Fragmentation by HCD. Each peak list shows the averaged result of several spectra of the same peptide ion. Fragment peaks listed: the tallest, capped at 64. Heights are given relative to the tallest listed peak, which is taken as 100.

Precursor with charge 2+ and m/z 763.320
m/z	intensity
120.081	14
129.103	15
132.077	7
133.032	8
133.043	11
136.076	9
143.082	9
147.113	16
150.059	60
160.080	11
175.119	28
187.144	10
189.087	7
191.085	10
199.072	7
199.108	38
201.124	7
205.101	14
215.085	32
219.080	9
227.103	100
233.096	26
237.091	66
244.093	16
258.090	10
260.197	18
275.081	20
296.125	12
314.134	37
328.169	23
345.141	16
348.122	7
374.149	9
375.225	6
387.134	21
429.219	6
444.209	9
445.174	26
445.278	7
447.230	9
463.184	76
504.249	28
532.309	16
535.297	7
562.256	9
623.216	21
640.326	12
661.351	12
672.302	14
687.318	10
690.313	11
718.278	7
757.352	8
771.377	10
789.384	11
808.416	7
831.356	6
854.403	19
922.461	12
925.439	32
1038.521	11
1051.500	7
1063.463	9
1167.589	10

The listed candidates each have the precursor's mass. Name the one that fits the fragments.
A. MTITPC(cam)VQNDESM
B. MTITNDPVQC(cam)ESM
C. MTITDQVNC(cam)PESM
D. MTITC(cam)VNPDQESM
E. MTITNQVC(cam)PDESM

(C)

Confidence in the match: very high
Marked peaks: 133.04: imm C(cam), 150.06: y_1, 205.10: a_2, 215.09: b_2-H2O, 219.08: y_2-H2O, 233.10: b_2, 237.09: y_2, 296.13: int PES-H2O, 314.13: int PES, 328.17: b_3-H2O, 345.14: int TDQ, 348.12: y_3-H2O, 374.15: int VNC(cam), 387.13: int C(cam)PE, 429.22: b_4-H2O, 444.21: int TDQV, 445.17: y_4-H2O, 447.23: b_4, 463.18: y_4, 562.26: b_5, 623.22: y_5, 672.30: b_6-H2O, 690.31: b_6, 771.38: b_7-H2O, 789.38: b_7, 1063.46: b_9